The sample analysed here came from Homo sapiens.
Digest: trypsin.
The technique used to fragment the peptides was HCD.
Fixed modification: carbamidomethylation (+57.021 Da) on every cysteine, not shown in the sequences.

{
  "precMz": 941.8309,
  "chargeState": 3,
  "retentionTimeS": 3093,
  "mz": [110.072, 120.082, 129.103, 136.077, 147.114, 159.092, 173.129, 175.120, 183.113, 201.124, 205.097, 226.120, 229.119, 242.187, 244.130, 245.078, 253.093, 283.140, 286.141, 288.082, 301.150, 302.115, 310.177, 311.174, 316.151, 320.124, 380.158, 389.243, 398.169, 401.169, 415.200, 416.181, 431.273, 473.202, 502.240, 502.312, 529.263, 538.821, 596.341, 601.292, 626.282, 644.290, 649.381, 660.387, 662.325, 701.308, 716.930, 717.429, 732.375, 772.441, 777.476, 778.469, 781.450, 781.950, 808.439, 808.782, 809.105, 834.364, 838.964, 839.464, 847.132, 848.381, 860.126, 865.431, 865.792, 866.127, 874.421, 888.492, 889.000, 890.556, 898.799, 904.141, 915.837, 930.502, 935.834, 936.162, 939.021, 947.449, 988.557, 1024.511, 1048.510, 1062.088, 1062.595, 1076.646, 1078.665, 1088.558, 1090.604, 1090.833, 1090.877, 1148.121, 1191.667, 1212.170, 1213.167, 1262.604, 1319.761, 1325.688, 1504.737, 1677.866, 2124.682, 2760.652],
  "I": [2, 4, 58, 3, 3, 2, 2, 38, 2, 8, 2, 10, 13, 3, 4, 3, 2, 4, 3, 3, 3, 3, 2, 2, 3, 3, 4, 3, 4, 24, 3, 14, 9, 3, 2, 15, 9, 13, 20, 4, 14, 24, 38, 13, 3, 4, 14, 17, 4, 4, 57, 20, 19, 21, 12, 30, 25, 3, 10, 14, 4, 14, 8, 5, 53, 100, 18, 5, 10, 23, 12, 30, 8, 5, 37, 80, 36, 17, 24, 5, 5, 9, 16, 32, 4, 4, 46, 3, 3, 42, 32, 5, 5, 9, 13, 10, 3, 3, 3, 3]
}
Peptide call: IDGDKDGFVTVDELKDWIKFAQKR (confidence 0.99)
Chemical formula: C128H199N33O39
Monoisotopic mass: 2822.4603 Da
Share of listed intensity explained: 80%
Species: Homo sapiens
Precursor neutral mass: 2822.471 Da
Order not shown by the fragments: Q22-K23
Annotation: 866.127 y(22) 3+ isotope, 936.162 precursor-NH3 3+, 777.476 y(6), 865.792 y(22) 3+, 1090.604 y(18) 2+, 1148.121 y(19) 2+, 175.120 y(1), 649.381 y(5), 935.834 precursor-H2O 3+, 939.021 y(15) 2+, 1076.646 y(8), 1191.667 y(9), 904.141 y(23) 3+, 988.557 y(16) 2+, 401.169 b(4), 644.290 b(6), 890.556 y(7), 781.950 y(12) 2+ isotope, 596.341 y(9) 2+, 781.450 y(12) 2+, 874.421 b(16) 2+, 947.449 b(9), 717.429 y(11) 2+ isotope, 1062.595 y(17) 2+ isotope, 502.312 y(4), 416.181 b(8)-NH3 2+, 626.282 b(6)-H2O, 848.381 b(8), 839.464 y(13) 2+ isotope, 716.930 y(11) 2+, 229.119 b(2), 1319.761 y(10), 660.387 y(10) 2+, 538.821 y(8) 2+, 889.000 y(14) 2+ isotope, 838.964 y(13) 2+, 529.263 b(5), 431.273 y(3), 1062.088 y(17) 2+, 1262.604 b(12), 201.124 a(2), 930.502 y(15)-NH3 2+, 888.492 y(14) 2+, 865.431 b(16)-H2O 2+, 1212.170 y(20) 2+, 1048.510 b(10), 701.308 b(7), 244.130 int. DK, 772.441 y(12)-H2O 2+, 120.082 F immonium, 288.082 int. DGD, 1504.737 b(14), 302.115 int. DW, 245.078 int. DE, 301.150 int. GDK, 286.141 b(3), 415.200 int. DWI, 316.151 int. TVD, 389.243 y(6) 2+, 242.187 int. LK, 320.124 int. DGF, 205.097 int. GF, 159.092 W immonium